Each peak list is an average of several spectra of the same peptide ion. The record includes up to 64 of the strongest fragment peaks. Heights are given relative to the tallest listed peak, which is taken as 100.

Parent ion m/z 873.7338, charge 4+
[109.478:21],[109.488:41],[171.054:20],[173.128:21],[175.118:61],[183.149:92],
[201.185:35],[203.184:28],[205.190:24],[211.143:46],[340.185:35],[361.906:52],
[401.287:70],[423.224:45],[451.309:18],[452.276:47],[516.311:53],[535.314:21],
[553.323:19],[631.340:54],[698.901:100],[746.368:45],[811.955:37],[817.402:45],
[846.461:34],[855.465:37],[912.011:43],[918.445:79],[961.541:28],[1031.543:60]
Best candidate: [iTRAQ8plex]-FTYFTK[iTRAQ8plex]PESIVPLETVLTADDDIIR
Estimated confidence: confident, 99%
PTMs: an iTRAQ 8-plex tag on the N-terminus and an iTRAQ 8-plex tag on K6 | Molecular formula: C147[13C]14H255N35[15N]2O48 | Monoisotopic mass: 3490.9061 Da | Matched intensity: 77% | From protein: Small ribosomal subunit protein bS6c (RPS6, Q8VY91) | Residues: 171-195
Annotated peaks:
175.12  y1
183.15  int. PL-CO
211.14  int. PL
340.19  int. PLE
401.29  y3
452.28  b1
516.31  y4
535.31  b2-H2O
553.32  b2
631.34  y5
698.90  b6^2
746.37  y6
811.96  b8^2
817.40  y7
846.46  b9-H2O^2
855.47  b9^2
912.01  b10^2
918.45  y8
961.54  b11^2
1031.54  y9

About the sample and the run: Sample origin: Arabidopsis thaliana. For these spectra the fragmentation method was HCD.